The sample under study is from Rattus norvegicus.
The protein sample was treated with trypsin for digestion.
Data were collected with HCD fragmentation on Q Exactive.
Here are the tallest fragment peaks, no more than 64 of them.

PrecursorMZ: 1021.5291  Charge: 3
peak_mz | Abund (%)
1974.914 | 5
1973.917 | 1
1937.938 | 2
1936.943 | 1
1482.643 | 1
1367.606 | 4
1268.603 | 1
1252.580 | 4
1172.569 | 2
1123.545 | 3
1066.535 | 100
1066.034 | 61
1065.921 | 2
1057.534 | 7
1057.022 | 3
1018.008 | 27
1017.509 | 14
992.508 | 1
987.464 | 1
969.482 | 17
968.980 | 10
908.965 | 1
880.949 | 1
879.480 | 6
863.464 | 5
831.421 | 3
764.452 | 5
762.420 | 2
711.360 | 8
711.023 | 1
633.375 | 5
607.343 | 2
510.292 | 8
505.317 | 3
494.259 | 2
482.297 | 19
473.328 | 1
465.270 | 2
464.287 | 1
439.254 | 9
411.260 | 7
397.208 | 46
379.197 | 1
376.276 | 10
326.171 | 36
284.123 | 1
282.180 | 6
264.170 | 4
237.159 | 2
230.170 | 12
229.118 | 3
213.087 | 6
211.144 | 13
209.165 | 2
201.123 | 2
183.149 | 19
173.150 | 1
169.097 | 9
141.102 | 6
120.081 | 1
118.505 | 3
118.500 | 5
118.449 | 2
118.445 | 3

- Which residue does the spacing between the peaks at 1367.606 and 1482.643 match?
  The observed gap, 115.037, agrees with the residue mass of aspartate (D), 115.027.

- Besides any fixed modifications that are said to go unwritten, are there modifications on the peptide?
  Yes, it is modified: a TMT 6/10/11-plex tag on K13 and a TMT 6/10/11-plex tag on K23.

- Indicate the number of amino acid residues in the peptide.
  The peptide is 23 residues long.

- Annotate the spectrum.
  {"1066.535": "y14++ isotope", "1066.034": "y14++", "397.208": "b4+", "326.171": "int. PLD", "1018.008": "y13++ isotope", "482.297": "a5+", "969.482": "y12++ isotope", "1017.509": "y13++", "230.170": "whole tag", "968.980": "y12++", "376.276": "y1+", "169.097": "b2+", "439.254": "int. PLDI", "510.292": "b5+", "141.102": "a2+", "879.480": "int. PPPK[TMT6plex]DD", "282.180": "b3+", "633.375": "y3+", "764.452": "int. PPPK[TMT6plex]D", "863.464": "y5+", "1252.580": "y8+", "1367.606": "y9+", "264.170": "b3-H2O+", "505.317": "y2+", "1057.022": "y14-H2O++", "1123.545": "y7+", "1937.938": "y12+ isotope", "762.420": "y4+", "607.343": "b6+", "1482.643": "y10+", "379.197": "b4-H2O+", "1936.943": "y12+", "992.508": "y6+"}

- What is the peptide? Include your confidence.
  APLDIPIPDPPPK[TMT6plex]DDEMETEQEK[TMT6plex], 0.99

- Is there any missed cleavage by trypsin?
  1 missed: after K13.

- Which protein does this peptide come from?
  Proteasome activator complex subunit 2 (Psme2, Q63798), residues 62 to 84 (shared; other genes: 1).